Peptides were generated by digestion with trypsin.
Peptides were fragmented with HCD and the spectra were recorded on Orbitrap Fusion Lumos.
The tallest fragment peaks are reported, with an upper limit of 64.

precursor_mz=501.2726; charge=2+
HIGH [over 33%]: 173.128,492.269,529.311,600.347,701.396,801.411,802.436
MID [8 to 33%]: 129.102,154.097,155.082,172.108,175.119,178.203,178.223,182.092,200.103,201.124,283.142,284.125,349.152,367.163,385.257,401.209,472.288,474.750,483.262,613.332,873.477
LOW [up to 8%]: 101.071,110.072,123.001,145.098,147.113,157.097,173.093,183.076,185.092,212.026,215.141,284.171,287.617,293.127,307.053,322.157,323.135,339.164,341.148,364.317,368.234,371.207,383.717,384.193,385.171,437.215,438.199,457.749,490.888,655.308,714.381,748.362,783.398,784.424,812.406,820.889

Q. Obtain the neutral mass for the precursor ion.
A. 1000.531 Da, from (m/z − 1.00728) × 2.

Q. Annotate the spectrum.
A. {"175.12": "y(1) +R", "385.26": "y(3) +PL", "472.29": "y(4) +S", "529.31": "y(5) +G", "600.35": "y(6) +A", "701.40": "y(7) +T", "802.44": "y(8) +T", "873.48": "y(9) +A", "200.10": "b(2) +QA", "368.23": "y(3)-NH3", "182.09": "b(2)-H2O", "183.08": "b(2)-NH3", "283.14": "b(3)-H2O", "284.13": "b(3)-NH3", "385.17": "b(4)-NH3", "101.07": "a(1)", "172.11": "a(2)", "492.27": "prec-H2O^2+", "145.10": "internal AT-CO", "155.08": "internal AT-H2O", "157.10": "internal SP-CO", "173.09": "internal AT", "185.09": "internal SP"}

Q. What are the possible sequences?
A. {"QATTAGSPLR": "very high"}

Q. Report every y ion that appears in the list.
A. y1, y3, y4, y5, y6, y7, y8 and y9.

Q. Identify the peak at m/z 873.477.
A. What appears at m/z 873.477 is y(9), namely the last 9 residues (ATTAGSPLR), charge 1+.